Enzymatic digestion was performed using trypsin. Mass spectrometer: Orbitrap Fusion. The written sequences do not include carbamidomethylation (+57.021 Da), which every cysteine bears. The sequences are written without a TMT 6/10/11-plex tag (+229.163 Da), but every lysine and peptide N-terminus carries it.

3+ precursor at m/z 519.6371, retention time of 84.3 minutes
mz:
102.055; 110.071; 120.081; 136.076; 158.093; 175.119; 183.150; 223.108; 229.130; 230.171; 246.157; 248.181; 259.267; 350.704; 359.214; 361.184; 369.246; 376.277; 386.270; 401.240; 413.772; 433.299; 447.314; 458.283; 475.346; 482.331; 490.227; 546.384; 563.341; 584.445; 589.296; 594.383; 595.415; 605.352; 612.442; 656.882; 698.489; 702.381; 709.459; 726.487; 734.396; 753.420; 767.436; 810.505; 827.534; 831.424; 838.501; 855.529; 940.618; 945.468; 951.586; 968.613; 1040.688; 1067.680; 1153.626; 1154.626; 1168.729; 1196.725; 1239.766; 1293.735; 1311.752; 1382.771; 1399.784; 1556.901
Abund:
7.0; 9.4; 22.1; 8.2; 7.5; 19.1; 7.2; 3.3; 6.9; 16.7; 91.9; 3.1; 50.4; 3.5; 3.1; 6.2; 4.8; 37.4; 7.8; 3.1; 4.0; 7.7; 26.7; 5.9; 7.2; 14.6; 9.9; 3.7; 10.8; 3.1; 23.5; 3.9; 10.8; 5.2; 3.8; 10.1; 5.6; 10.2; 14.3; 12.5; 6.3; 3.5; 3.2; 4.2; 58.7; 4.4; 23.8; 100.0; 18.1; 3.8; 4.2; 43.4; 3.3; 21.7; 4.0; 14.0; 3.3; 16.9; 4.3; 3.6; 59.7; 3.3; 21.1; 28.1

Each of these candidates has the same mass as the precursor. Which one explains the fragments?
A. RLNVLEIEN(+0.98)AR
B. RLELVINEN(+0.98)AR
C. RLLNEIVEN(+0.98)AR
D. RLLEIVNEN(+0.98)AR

C fits best. The counts of b and y ions that match are 9 for A, 9 for B, 16 for C and 11 for D.

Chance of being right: 0.99
Interpreted peaks: y1 +R (175.119); y2 +A (246.157); y3 +N(+0.98) (361.184); y4 +E (490.227); y5 +V (589.296); y6 +I (702.381); y7 +E (831.424); y8 +N (945.468); b1 +R (386.270); b3 +LL (612.442); b4 +N (726.487); b5 +E (855.529); b6 +I (968.613); b7 +V (1067.680); b8 +E (1196.725); b9 +N(+0.98) (1311.752); y1-17 (158.093); y2-17 (229.130); y10-18 (1153.626); b2-17 (482.331); b3-17 (595.415); b4-17 (709.459); b5-17 (838.501); b6-17 (951.586); b9-18 (1293.735); a3 (584.445); a4 (698.489); a5 (827.534); a6 (940.618); a8 (1168.729); prec (1556.901); immonium E (102.055); tag ion (230.171)